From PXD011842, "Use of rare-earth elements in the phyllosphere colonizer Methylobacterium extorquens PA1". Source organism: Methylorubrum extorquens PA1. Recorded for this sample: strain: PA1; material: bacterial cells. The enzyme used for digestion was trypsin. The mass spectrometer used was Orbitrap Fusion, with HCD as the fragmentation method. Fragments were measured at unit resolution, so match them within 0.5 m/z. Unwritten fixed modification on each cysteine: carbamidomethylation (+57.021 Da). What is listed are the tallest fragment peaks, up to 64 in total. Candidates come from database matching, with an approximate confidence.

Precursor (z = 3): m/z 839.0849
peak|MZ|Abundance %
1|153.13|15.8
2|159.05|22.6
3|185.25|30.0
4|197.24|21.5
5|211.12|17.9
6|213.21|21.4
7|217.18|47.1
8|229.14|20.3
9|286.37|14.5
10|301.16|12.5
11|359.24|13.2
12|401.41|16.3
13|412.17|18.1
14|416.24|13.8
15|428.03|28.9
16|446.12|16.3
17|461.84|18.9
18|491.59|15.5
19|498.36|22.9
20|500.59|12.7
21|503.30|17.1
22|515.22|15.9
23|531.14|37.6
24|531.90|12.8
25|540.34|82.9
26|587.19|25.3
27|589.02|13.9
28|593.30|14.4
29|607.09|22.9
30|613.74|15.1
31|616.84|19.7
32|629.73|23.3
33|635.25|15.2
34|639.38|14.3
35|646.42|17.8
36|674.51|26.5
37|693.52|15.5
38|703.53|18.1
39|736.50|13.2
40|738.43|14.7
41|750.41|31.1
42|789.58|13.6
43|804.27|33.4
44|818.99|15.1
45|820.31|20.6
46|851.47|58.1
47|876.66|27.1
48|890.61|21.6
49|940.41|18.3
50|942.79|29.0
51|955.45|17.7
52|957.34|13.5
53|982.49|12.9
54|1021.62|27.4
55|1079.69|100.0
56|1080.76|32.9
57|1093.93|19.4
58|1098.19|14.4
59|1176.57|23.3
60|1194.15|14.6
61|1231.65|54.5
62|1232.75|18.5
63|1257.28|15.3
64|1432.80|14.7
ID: KYGLVISDWNMEPMTGYELLR (confidence 99%)
Modified residues: none; Formula: C114H175N27O33S2; Explained intensity: 34%; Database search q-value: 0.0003; Source protein: Response regulator (BK022_06525, A0A1S1P7M1); Residues: 51-71; Species: Methylorubrum extorquens; Observed mass: 2514.233 Da
Peak labels: 401.41 [y3]; 693.52 [y5]; 750.41 [y6]; 851.47 [y7]; 982.49 [y8]; 1079.69 [y9]; 540.34 [y9++]; 820.31 [y13++]; 1194.15 [y20++]; 674.51 [b6]; 876.66 [b8]; 1176.57 [b10]; 589.02 [b10++]; 159.05 [Imm-W]; 1080.76 [y9 isotope]